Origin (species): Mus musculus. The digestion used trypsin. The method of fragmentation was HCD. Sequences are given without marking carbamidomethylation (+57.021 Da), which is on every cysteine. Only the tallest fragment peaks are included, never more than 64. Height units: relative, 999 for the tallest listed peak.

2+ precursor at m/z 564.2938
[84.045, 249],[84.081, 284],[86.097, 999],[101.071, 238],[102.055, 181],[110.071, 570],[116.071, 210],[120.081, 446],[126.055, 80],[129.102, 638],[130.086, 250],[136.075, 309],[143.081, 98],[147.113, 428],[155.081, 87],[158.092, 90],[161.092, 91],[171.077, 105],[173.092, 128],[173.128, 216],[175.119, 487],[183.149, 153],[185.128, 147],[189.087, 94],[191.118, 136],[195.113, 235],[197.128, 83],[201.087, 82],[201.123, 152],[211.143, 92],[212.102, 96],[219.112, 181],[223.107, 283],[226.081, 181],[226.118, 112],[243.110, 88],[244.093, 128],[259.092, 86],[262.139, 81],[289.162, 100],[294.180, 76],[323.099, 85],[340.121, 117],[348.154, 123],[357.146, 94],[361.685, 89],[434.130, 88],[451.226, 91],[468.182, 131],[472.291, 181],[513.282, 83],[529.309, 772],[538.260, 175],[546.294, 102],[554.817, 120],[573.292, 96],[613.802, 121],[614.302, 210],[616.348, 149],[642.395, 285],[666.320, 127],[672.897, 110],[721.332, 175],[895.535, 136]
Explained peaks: y1+ +R 175.119, y4+ +PSL 472.291, y5+ +G 529.309, y6+ +I 642.395, b2+ +EN 244.093, y1-NH3+ 158.092, b2-H2O+ 226.081, b3-H2O+ 340.121, b4-H2O+ 468.182, a1+ 102.055, imm E-H2O 84.045, imm L/I 86.097, imm Q 101.071
Shortlist: {"ENNQIGPSLR": "near certain"}
PTMs: none
Formula: C46H78N16O17
Monoisotopic mass: 1126.5731 Da
Share of listed intensity explained: 33%
Bonds covered: 5 of 9
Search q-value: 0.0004
From protein: NFX1-type zinc finger-containing protein 1 (Znfx1, Q8R151)
Location: 1245-1254
Species: Mus musculus
Measured neutral mass: 1126.573 Da
Order taken from the database: E1-N2, N3-Q4, P7-L9